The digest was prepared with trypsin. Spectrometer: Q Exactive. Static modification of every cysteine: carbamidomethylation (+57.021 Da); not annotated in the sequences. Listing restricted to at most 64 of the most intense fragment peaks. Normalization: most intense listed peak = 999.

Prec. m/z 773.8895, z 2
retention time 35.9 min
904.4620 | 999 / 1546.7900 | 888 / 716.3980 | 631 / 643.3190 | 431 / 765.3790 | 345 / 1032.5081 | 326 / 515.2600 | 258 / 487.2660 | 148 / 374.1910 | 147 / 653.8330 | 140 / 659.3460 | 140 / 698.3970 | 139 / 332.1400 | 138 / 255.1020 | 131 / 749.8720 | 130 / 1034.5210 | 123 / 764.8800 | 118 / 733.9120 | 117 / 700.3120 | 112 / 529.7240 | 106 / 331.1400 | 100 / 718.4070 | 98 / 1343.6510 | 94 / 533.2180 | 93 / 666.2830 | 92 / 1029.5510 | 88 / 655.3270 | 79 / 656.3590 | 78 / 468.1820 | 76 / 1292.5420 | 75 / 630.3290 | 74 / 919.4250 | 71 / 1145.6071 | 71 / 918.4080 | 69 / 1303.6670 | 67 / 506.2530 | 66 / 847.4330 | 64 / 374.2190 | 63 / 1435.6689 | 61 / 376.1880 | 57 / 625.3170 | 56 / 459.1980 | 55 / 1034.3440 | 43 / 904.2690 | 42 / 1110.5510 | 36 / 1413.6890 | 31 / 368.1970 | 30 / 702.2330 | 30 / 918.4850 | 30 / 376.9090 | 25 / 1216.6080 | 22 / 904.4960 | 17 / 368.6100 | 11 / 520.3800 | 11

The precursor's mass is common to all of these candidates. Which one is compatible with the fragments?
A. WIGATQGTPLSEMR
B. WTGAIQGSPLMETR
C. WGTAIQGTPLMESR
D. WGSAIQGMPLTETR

Option D. Matches among the b and y ions: 0 for A, 1 for B, 1 for C and 10 for D.

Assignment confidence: almost certain
Peak labels: 331.14 = b3; 487.27 = a5; 506.25 = y4; 515.26 = b5; 625.32 = b6-H2O; 643.32 = b6; 698.40 = y6-H2O; 716.40 = y6; 764.88 = parent-H2O 2+; 765.38 = parent-NH3 2+; 847.43 = y7; 904.46 = y8; 1032.51 = y9; 1145.61 = y10; 1303.67 = y12; 1343.65 = y13-NH3